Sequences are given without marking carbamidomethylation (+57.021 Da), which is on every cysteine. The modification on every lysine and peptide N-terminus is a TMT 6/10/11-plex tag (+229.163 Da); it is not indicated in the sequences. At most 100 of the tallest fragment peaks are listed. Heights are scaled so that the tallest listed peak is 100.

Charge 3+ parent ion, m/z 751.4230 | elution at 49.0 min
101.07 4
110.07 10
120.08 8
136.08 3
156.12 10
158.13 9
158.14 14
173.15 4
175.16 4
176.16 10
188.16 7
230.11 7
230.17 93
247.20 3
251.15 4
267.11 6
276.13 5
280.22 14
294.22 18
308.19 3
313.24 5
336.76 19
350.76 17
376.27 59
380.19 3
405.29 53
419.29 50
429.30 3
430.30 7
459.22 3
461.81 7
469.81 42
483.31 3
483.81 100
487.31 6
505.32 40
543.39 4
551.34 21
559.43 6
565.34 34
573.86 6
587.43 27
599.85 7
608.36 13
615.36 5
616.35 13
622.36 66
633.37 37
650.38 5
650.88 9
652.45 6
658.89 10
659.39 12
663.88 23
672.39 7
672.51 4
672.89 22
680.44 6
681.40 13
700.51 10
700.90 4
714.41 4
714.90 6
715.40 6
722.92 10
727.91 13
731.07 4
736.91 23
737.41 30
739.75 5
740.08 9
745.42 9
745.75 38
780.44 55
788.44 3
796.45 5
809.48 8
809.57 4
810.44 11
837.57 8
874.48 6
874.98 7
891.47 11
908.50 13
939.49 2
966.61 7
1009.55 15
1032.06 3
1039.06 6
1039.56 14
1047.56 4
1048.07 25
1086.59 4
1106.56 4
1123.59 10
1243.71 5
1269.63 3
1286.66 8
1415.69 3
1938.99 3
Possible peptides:
* KLHEYNTQFQEK: confident
Mods: only the fixed ones
Precursor mass error: -4.3 ppm
Matched intensity: 68%
Cleavages seen: 11 of 11
Protein: Phosphatidylinositol 3-kinase regulatory subunit alpha (Pik3r1, P26450)
Position in protein: 448-459
Organism: Mus musculus
Observed mass: 2251.247 Da
Fragment ions: Imm-Q 101.07; Imm-H 110.07; Imm-F 120.08; Imm-Y 136.08; TQ internal 230.11; whole tag 230.17; LH internal 251.15; HE internal 267.11; QF internal 276.13; b1++ 294.22; y3-H2O++ 308.19; b2++ 350.76; y1+ 376.27; LHE internal 380.19; b3++ 419.29; b4++ 483.81; y2-H2O+ 487.31; y2+ 505.32; a1+ 559.43; b5++ 565.34; b1+ 587.43; y3-H2O+ 615.36; y3-NH3+ 616.35; b6++ 622.36; y3+ 633.37; b7-H2O++ 663.88; a2+ 672.51; b7++ 672.89; b2+ 700.51; b8-H2O++ 727.91; b8++ 736.91; b8++ iso1 737.41; prec-H2O+++ 745.42; prec-NH3+++ 745.75; y4+ 780.44; a3+ 809.57; b9++ 810.44; b3+ 837.57; b10++ 874.48; b10++ iso1 874.98; y5-NH3+ 891.47; y5+ 908.50; b4+ 966.61; y6+ 1009.55; y7-NH3+ 1106.56; y7+ 1123.59; b6+ 1243.71; y8-NH3+ 1269.63; y8+ 1286.66; y9+ 1415.69

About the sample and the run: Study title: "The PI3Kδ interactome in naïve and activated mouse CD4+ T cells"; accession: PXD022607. Organism(s): Mus musculus. Experimental condition: material: CD4+ T cell blasts; extract: streptavidin affinity purification; mixed: p110δ-AviTag vs control pull-down, unstimulated vs TCR-stimulated. Proteins were proteolysed with trypsin. Which instrument and fragmentation? Q Exactive Plus and HCD.